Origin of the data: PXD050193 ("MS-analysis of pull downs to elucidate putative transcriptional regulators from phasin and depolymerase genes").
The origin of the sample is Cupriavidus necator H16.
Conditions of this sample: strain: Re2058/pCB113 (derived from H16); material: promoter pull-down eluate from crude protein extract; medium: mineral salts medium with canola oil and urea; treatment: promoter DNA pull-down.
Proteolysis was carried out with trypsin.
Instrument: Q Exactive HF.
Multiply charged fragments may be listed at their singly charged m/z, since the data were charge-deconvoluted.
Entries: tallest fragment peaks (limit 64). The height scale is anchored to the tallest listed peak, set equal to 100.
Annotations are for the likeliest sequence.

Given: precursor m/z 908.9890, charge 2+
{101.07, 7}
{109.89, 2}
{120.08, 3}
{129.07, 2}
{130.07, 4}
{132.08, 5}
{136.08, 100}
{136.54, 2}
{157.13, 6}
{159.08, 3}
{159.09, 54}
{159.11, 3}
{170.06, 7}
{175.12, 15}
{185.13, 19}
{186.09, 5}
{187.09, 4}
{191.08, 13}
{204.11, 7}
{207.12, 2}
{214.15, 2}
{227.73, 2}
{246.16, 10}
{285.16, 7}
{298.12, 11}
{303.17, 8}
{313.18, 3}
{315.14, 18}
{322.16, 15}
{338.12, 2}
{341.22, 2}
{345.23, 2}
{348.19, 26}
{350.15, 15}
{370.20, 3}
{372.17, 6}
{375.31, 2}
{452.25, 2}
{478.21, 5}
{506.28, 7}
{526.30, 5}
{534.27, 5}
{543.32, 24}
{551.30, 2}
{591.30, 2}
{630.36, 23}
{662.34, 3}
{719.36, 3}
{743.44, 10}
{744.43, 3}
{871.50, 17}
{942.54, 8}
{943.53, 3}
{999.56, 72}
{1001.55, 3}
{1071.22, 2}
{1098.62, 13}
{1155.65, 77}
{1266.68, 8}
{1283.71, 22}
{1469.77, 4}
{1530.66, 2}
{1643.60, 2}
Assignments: 101.07 = immonium Q, 129.07 = internal GA, 136.08 = immonium Y, 157.13 = a2, 159.09 = immonium W, 175.12 = y1, 185.13 = b2, 186.09 = internal QG, 246.16 = y2, 285.16 = internal QGV, 313.18 = internal AQL, 315.14 = internal WQ, 322.16 = internal YW-28, 345.23 = y3, 348.19 = b3, 350.15 = internal YW, 372.17 = internal WQG, 478.21 = internal YWQ, 506.28 = a4, 526.30 = y5-17, 534.27 = b4, 543.32 = y5, 630.36 = y6, 662.34 = b5, 719.36 = b6, 743.44 = y7, 871.50 = y8, 942.54 = y9, 999.56 = y10, 1098.62 = y11, 1155.65 = y12, 1266.68 = y13-17, 1283.71 = y13, 1469.77 = y14
ID: LAYWQGVGAQLSPTVAR 99%
PTMs: none | Chemical formula: C83H129N23O23 | Explained intensity: 85% | Bonds covered: 14 of 16 | Organism: Cupriavidus necator | Measured neutral mass: 1815.963 Da